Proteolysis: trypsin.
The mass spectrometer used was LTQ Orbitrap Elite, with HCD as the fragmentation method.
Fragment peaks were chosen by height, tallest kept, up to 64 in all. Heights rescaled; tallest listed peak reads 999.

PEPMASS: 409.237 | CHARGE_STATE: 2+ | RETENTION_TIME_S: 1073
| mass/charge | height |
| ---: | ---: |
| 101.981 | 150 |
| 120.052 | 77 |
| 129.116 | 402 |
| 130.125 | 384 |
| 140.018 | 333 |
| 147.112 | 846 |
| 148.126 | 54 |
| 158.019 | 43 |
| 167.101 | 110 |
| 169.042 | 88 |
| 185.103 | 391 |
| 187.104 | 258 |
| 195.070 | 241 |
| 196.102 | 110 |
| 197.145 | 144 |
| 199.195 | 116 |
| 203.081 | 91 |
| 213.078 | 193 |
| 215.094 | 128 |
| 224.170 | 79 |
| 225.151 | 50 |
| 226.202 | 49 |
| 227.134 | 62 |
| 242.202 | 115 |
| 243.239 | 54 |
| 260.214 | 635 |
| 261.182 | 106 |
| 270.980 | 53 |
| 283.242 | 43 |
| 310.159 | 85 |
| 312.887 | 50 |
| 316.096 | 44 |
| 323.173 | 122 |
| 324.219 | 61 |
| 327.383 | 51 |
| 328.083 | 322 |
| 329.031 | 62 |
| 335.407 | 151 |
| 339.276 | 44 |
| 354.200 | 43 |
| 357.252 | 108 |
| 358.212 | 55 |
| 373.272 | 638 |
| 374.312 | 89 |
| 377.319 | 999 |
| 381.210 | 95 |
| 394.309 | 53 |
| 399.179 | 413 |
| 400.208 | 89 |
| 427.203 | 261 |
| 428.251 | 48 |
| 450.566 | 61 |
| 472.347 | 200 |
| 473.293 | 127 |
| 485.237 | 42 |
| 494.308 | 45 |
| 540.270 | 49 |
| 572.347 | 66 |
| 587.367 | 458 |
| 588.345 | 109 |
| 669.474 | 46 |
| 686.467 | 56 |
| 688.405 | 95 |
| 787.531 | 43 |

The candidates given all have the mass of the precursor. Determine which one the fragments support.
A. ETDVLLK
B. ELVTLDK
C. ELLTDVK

Option A.

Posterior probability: 99%
Interpreted peaks: y1 = 147.112 | y3 = 373.272 | y4 = 472.347 | y5 = 587.367 | y6 = 688.405 | b2-H2O = 213.078 | b5-H2O = 540.270